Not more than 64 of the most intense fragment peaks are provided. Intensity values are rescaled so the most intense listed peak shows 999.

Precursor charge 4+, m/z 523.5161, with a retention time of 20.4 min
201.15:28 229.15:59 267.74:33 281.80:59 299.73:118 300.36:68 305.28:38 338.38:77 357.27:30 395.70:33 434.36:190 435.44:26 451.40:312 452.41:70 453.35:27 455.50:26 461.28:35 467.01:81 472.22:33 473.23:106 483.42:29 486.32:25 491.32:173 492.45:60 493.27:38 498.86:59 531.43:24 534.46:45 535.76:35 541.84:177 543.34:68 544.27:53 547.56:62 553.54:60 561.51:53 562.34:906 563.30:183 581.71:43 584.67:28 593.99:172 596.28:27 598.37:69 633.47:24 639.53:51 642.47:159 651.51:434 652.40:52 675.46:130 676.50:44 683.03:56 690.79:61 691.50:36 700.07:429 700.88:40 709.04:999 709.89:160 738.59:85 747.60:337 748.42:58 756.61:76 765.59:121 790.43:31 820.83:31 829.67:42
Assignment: (itraq8)-EGALDDTRDSEM(ox)K(itraq8)
P(correct): 99%
Precursor error: -2.8 ppm; Intensity explained: 71%; Cleavages seen: 8 of 12; Source protein: Clusterin (Clu, P05371); Residues: 81-93; Neutral mass: 2090.035 Da
Interpreted peaks:
ion	m/z
y2++	299.73
b1 or y1-NH3	434.36
y1	451.40
y1 13C	452.41
y9+++ or b2-H2O	473.23
b2	491.32
b2 13C	492.45
y6++	543.34
b3	562.34
b3 13C	563.30
y7++	593.99
y2	598.37
y8-H2O++	642.47
y8++	651.51
b4	675.46
b4 13C	676.50
y9-H2O++	700.07
y9++	709.04
b11-H2O++	738.59
b11++	747.60
y10++	765.59
b5	790.43

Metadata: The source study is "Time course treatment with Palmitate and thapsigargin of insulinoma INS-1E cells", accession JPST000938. Sample: Rattus rattus. Enzyme used for proteolysis: trypsin. Mass spectrometer LTQ Orbitrap Velos, fragmentation CID. Low-resolution MS/MS; allow 0.5 m/z on fragment masses.